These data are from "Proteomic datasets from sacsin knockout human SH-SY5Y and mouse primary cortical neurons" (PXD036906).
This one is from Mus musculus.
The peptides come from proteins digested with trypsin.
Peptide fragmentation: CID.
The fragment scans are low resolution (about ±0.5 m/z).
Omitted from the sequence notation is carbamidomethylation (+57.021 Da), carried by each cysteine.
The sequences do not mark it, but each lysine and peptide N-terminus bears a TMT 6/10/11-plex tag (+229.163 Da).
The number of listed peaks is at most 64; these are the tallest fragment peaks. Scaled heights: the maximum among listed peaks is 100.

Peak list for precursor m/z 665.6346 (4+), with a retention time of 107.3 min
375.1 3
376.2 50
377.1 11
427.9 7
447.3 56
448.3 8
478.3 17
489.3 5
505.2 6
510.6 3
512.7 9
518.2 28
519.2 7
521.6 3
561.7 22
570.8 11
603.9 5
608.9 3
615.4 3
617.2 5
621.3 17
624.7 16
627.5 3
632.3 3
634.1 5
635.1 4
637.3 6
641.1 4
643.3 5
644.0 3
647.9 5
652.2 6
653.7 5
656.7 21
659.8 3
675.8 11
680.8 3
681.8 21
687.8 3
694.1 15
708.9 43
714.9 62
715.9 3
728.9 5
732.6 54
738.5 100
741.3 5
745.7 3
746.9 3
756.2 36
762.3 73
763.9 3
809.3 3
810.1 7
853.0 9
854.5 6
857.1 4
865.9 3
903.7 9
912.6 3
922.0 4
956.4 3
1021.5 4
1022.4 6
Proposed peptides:
* VLVTVLTSDQTEDVLEAVAAK (prob. 99%)
Precursor error: -0.2 ppm; Bond coverage: 9 of 20; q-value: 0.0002; Species: Mus musculus; Measured neutral mass: 2658.509 Da; Stretches of unproven order: V1-V5, S8-Q10, E12-A17
Labelled peaks: 376.2 y(1), 377.1 y(1) isotope, 447.3 y(2), 448.3 y(2) isotope, 478.3 b(7) 2+, 518.2 y(3), 519.2 y(3) isotope, 617.2 y(4), 637.3 y(10) 2+, 687.8 y(11) 2+, 694.1 b(11) 2+, 741.3 b(5), 853.0 y(14) 2+, 854.5 b(6), 903.7 y(15) 2+